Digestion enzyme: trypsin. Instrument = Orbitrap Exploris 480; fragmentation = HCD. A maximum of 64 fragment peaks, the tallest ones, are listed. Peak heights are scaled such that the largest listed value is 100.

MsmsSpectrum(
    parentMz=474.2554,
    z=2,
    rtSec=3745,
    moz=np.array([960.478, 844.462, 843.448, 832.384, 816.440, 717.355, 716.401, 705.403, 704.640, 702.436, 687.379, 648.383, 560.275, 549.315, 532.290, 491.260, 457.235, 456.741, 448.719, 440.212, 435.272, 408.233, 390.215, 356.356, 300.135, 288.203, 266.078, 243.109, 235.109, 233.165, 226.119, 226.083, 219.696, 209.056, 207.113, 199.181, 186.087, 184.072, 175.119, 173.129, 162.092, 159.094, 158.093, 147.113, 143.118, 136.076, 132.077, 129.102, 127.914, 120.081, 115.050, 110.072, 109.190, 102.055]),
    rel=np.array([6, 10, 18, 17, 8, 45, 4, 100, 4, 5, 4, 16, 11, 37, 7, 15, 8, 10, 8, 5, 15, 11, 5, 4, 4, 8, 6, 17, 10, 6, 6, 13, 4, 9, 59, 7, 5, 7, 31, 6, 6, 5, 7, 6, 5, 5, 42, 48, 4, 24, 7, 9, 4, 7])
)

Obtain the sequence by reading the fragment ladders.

Precursor m/z 474.2554 at 2+ works out to 946.496 Da neutral mass.

The y series goes from the C-terminus, and its starting value is water plus a proton (19.018):
y1 175.119: +156.101 = R
y2 288.203: +113.084 = L/I
y3 435.272: +147.069 = F
y4 549.315: +114.043 = N
y5 648.383: +99.068 = V
y6 705.403: +57.020 = G
From the last y ion up to MH+: 242.10 = a gap (could be N + Q, in either order)

Here is the b series, read from the N-terminus and starting from a proton (1.007):
b2 243.109: +242.102 = a gap (could be N + Q, in either order)
b3 300.135: +57.026 = G

These singly charged ions give only part of the sequence: (242.102 Da)GVNFLR. L is written for L/I.

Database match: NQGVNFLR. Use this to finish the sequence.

242.102: NQ, 242.102 by calculation
The peptide's calculated mass is 946.498 Da.

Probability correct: 99%
What each peak is:
705.403 → y6+
549.315 → y4+
175.119 → y1+
120.081 → imm. F
243.109 → b2+
648.383 → y5+
435.272 → y3+
226.083 → b2-NH3+
288.203 → y2+
816.440 → y7-NH3+
532.290 → y4-NH3+
158.093 → y1-NH3+
300.135 → b3+
Probably co-isolated: SFLLKDPETSQR/3 at m/z 474.25, with b2+ 235.109, y4+ 491.260, y6+ 717.355, y7+ 832.384, y8+ 960.478